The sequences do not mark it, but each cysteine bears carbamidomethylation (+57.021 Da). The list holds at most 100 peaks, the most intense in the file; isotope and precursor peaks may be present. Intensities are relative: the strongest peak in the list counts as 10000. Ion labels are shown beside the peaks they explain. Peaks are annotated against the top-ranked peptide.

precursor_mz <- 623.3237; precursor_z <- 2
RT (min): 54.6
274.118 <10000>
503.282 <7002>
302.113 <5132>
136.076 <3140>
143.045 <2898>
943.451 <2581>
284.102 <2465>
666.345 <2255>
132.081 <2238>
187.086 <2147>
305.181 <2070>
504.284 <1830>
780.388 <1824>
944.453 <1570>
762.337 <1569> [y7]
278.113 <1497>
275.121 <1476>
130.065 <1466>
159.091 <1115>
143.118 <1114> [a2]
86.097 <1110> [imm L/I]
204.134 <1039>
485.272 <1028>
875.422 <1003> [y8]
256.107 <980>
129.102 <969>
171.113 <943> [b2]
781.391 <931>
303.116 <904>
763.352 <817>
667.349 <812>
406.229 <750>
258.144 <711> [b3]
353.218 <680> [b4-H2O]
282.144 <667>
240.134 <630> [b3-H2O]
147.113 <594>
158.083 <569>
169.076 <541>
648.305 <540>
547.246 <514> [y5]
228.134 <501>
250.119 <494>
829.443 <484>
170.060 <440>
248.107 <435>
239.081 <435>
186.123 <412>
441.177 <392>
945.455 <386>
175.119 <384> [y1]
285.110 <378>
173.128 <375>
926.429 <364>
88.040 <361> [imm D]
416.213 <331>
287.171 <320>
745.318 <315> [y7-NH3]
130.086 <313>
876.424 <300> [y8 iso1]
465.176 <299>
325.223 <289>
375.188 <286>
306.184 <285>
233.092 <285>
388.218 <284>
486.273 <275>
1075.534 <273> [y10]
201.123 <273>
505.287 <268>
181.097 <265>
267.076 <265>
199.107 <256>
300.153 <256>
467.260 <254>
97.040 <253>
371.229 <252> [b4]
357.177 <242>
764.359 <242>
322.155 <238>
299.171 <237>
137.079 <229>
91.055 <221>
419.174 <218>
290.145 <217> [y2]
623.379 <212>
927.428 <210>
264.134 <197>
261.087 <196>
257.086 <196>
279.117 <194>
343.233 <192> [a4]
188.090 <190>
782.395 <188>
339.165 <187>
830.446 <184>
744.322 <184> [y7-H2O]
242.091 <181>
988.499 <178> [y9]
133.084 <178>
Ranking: {"GLSLINTGAEDR": "fairly confident"}
Modified residues: none; Formula: C51H88N16O20; Monoisotopic mass: 1244.6361 Da; Precursor error: -2.6 ppm; Share of listed intensity explained: 12%; Bonds covered: 7 of 11; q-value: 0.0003; Protein match: Thiol oxidoreductase (PBR_0669, D8DZR2); Precursor neutral mass: 1244.633 Da; Order not fixed by the main ion series: G1-L2, N6-T7, G8-E10
Probable co-eluting peptide: DWYNYPTTGK [z=2] - 147.113 y1, 204.134 y2, 302.113 b2, 305.181 y3, 406.229 y4, 465.176 b3, 503.282 y5, 666.345 y6, 780.388 y7, 943.451 y8

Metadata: Sample source (organism): Segatella baroniae B14. Sample conditions: strain: B14; material: cells; medium: M2-B. The protease here was trypsin. Fragment spectra were generated by HCD and measured on Q Exactive HF.